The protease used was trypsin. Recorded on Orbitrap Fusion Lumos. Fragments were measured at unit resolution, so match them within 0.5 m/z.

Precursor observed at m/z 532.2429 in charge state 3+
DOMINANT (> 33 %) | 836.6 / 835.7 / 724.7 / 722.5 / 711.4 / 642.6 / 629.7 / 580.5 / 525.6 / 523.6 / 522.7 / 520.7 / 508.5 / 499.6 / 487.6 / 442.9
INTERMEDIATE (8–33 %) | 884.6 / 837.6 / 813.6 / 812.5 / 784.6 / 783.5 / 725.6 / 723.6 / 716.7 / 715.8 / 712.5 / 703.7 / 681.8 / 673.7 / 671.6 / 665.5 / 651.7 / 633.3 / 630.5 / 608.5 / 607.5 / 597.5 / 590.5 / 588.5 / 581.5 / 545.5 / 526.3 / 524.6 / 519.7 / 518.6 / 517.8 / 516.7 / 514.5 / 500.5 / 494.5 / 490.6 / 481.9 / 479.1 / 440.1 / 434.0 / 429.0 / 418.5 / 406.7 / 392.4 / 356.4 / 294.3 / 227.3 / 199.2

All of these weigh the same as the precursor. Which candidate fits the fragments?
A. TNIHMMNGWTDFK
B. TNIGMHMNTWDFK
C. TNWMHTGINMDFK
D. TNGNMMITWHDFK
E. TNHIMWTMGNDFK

Answer: E, TNHIMWTMGNDFK. b and y ions matched: 7 for A, 5 for B, 4 for C, 4 for D and 16 for E.

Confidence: secure
Interpreted peaks: 294.3 is y2 | 523.6 is y4 | 580.5 is y5 | 711.4 is y6 | 356.4 is y6^2+ | 812.5 is y7 | 597.5 is b5 | 783.5 is b6 | 884.6 is b7 | 442.9 is b7^2+ | 508.5 is b8^2+ | 651.7 is b11^2+ | 199.2 is b2-17 | 642.6 is b11-18^2+ | 392.4 is b6^2+ or y3-17 | 499.6 is y8^2+ or b8-18^2+ | 524.6 is y4 isotope | 581.5 is y5 isotope | 712.5 is y6 isotope | 784.6 is b6 isotope | 813.6 is y7 isotope